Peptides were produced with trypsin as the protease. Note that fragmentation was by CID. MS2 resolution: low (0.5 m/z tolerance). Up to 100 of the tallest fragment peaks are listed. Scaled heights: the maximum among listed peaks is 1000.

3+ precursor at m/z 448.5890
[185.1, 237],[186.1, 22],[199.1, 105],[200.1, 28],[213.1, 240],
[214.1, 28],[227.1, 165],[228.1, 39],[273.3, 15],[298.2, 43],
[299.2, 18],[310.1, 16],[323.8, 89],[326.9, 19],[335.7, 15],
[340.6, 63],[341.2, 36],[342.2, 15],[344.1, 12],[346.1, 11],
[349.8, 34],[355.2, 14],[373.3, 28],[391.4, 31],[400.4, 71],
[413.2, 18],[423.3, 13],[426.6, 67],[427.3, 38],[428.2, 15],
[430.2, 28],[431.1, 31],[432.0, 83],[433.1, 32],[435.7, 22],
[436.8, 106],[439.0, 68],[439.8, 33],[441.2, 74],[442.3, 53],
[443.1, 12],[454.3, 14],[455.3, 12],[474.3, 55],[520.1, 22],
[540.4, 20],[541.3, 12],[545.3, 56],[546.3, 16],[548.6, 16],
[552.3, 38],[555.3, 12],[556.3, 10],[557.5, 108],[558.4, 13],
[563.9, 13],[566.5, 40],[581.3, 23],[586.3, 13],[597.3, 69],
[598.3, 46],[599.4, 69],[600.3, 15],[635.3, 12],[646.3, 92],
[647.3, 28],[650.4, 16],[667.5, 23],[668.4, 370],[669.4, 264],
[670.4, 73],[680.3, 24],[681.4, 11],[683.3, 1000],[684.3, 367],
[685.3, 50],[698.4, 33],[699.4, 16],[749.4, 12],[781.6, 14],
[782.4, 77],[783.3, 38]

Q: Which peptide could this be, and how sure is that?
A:
- LVDIGTVTAQQAK: 99%

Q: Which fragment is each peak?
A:
m/z 185.1: a2
m/z 213.1: b2
m/z 323.8: y6^2+
m/z 373.3: y7^2+
m/z 435.7: b9^2+
m/z 441.2: b4
m/z 474.3: y4
m/z 545.3: y5
m/z 546.3: y5 M+1
m/z 557.5: y11-H2O^2+
m/z 581.3: b6-H2O
m/z 646.3: y6
m/z 647.3: y6 M+1
m/z 680.3: b7-H2O
m/z 681.4: b7-H2O M+1
m/z 698.4: b7
m/z 699.4: b7 M+1

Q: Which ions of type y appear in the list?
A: y4, y5, y6 and y7.

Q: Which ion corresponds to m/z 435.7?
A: The m/z 435.7 peak is b9^2+, meaning the first 9 residues (LVDIGTVTA), charge 2+.

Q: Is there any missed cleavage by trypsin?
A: Zero missed sites.